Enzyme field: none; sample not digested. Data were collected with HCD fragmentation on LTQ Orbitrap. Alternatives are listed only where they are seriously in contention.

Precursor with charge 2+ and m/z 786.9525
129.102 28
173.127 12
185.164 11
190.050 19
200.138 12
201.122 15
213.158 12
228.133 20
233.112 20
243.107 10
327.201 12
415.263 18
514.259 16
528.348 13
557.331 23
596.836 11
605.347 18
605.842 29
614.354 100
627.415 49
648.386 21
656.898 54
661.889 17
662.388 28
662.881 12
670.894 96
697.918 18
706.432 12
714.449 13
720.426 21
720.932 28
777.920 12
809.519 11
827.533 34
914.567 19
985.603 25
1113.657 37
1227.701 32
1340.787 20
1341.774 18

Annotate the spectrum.
614.354 [b12(2+)], 670.894 [b13(2+)], 627.415 [b6], 1113.657 [b11], 827.533 [b8], 1227.701 [b12], 605.842 [b12-17(2+)], 662.388 [b13-17(2+)], 720.932 [b14(2+) M+1], 985.603 [b10], 557.331 [b11(2+)], 720.426 [b14(2+)], 233.112 [y2], 228.133 [int. NL], 1340.787 [b13], 914.567 [b9], 1341.774 [b13 M+1], 605.347 [b12-18(2+)], 415.263 [b4], 661.889 [b13-18(2+)], 201.122 [int. SL], 714.449 [b7], 528.348 [b5], 173.127 [int. SL-28], 200.138 [int. NL-28], 327.201 [int. NLV], 213.158 [int. LV], 662.881 [b13-17(2+) M+1], 809.519 [b8-18], 185.164 [int. LV-28], 243.107 [int. QN]

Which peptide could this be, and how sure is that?
KTGKLVSLSAQNLVD (very strong)